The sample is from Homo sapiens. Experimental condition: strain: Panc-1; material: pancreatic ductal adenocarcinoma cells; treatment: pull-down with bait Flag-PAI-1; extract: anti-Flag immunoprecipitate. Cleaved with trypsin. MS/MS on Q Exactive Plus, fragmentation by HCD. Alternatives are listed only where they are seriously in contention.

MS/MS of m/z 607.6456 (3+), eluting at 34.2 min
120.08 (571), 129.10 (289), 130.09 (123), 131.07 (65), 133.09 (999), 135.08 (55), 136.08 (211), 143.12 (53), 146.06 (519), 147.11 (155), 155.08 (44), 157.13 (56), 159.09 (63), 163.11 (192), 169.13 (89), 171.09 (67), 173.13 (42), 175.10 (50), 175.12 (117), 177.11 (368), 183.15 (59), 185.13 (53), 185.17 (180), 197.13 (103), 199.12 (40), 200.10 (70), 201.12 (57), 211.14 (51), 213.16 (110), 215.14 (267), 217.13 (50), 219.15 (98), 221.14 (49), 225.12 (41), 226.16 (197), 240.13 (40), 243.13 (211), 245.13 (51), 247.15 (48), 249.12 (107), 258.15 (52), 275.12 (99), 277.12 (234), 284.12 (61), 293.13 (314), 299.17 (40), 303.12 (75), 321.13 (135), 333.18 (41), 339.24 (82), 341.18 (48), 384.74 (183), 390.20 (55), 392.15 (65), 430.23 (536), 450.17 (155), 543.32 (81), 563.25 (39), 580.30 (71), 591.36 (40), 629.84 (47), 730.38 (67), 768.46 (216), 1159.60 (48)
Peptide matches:
  [+26.0157]-M[+15.9949]FEIVFEDPKIPGEK - 0.80
Neutral mass: 1819.915 Da
Assignments: imm(F) = 120.08 | y1-H2O = 129.10 | y1-NH3 = 130.09 | a1 = 146.06 | y1 = 147.11 | y2-H2O = 258.15 | int PGE = 284.12 | a2 = 293.13 | b2-H2O = 303.12 | b2 = 321.13 | y3 = 333.18 | int PKI = 339.24 | int DPK = 341.18 | y7++ = 384.74 | int FEI = 390.20 | int FED = 392.15 | y4 = 430.23 | b3 = 450.17 | y5 = 543.32 | b4 = 563.25 | y10++ = 580.30 | y11++ = 629.84 | y7 = 768.46 | y10 = 1159.60